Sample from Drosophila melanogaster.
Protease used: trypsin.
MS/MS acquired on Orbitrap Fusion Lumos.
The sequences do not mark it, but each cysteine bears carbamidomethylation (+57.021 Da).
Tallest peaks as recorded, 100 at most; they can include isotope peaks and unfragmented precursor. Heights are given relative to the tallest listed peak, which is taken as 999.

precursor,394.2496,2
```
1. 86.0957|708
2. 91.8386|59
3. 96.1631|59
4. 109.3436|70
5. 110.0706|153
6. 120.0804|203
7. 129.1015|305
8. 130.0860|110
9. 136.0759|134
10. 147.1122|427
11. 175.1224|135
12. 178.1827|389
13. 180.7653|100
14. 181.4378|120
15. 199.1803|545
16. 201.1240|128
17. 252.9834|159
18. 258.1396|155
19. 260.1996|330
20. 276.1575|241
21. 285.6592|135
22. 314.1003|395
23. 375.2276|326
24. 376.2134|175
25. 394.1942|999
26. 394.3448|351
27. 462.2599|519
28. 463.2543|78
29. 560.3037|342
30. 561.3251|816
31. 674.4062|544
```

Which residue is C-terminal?
Lysine (K)

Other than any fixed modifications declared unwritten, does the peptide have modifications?
No, nothing to report.

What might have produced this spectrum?
ILVSVEK
Confidence: strong

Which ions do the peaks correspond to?
86.0957 -> L/I immonium, 129.1015 -> y1-H2O, 130.0860 -> y1-NH3, 147.1122 -> y1, 199.1803 -> a2, 276.1575 -> y2, 375.2276 -> y3, 462.2599 -> y4, 561.3251 -> y5, 674.4062 -> y6

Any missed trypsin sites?
No.

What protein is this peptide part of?
CDK5RAP3 protein homolog (CG30291, Q95SK3), residues 404 to 410.

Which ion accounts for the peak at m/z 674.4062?
That's y6 at m/z 674.4062, in other words the last 6 residues (LVSVEK), charge 1+.

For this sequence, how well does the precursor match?
The expected m/z is 394.2498, making the error -0.6 ppm.